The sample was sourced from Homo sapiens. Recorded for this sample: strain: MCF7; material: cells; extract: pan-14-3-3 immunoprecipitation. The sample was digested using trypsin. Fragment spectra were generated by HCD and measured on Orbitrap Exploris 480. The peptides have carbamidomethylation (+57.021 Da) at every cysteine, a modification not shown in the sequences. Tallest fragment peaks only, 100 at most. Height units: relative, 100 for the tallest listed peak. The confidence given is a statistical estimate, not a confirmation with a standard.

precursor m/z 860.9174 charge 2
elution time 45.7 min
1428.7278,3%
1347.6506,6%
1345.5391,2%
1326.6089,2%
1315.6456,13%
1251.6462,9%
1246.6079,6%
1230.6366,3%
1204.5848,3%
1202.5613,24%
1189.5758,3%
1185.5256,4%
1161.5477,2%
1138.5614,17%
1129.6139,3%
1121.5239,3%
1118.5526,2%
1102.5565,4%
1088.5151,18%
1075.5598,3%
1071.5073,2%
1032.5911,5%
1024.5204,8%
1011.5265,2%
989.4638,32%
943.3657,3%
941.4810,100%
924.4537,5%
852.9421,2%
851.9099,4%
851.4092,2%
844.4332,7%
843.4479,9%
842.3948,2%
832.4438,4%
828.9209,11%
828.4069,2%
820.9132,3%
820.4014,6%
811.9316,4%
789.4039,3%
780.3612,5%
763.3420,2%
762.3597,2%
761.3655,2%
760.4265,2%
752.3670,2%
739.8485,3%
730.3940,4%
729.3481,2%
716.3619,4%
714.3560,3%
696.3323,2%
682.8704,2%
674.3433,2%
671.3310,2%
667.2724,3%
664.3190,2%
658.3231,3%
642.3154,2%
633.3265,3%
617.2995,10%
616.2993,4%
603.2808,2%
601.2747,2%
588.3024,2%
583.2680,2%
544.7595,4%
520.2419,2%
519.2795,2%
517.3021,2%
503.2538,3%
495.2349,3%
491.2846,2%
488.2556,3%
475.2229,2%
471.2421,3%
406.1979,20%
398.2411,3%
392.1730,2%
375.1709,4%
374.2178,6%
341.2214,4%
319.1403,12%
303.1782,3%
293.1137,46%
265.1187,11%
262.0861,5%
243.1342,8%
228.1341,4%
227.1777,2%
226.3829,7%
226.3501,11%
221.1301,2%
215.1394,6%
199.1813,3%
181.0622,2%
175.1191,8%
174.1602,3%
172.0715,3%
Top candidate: ELMTGSLPYSHIGCR
Est. probability: 99%
Mass error: +7.5 ppm
Explained intensity: 15%
Bond coverage: 10 of 14
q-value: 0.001
Protein match: Serine/threonine-protein kinase A-Raf (ARAF, P10398)
Location: 501-515
Termini: one end was not made by the enzyme
Residues the ladder does not order: E1-L2, P8-Y9, H11-I12, G13-C14
Identified fragments: y(1) 175.12, a(2) 215.14, b(2) 243.13, y(3) 392.17, b(4) 475.22, y(8)^2 495.23, y(5) 642.32, b(7)-18 714.36, y(6) 729.35, y(13)^2 739.85, parent-18^2 851.91, y(8) 989.46, y(9) 1102.56, y(10) 1189.58, y(11) 1246.61, y(12) 1347.65